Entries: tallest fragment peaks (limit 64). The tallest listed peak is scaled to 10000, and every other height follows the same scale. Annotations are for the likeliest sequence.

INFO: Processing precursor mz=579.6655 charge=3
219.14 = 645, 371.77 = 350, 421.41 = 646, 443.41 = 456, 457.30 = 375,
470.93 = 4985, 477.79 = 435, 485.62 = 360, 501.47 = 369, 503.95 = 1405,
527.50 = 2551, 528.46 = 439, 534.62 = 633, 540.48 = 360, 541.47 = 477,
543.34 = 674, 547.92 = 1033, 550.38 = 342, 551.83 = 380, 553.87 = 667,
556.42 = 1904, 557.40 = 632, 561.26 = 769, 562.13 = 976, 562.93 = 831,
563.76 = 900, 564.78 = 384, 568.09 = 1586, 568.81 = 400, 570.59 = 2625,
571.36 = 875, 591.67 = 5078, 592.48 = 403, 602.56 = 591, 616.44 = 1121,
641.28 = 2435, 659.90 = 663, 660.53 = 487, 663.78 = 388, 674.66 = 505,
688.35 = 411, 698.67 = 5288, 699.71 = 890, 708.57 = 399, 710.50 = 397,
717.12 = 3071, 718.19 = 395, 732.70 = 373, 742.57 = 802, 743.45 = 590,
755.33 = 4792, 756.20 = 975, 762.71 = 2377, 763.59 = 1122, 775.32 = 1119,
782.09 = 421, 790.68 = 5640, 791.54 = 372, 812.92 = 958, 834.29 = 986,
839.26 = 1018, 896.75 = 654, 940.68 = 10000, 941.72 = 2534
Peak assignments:
| m/z | ion |
|---|---|
| 742.57 | y6+ |
| 477.79 | y8++ +IV |
| 534.62 | y9++ +I |
| 591.67 | y11++ +GG |
| 641.28 | y12++ +V |
| 698.67 | y13++ +D |
| 755.33 | y14++ +I |
| 503.95 | y14+++ |
| 812.92 | y15++ +D |
| 457.30 | b4+ |
| 556.42 | b5+ +V |
| 782.09 | b15++ |
| 557.40 | b5+ 13C |
First choice: LDIDVGGIIVPHVHPR
How sure: 0.99
Alternative assignments: none found
Mods: none
Molecular formula: C79H129N23O21
Calculated monoisotopic mass: 1735.9733 Da
Cleavages seen: 9 of 15
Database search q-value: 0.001
Neutral mass: 1735.975 Da

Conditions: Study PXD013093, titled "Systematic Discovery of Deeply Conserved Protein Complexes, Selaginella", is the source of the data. This sample is of Selaginella moellendorffii origin. The proteins had been digested by trypsin. The data come from Orbitrap Fusion Lumos. Fragment masses are of low resolution, good to about 0.5 m/z.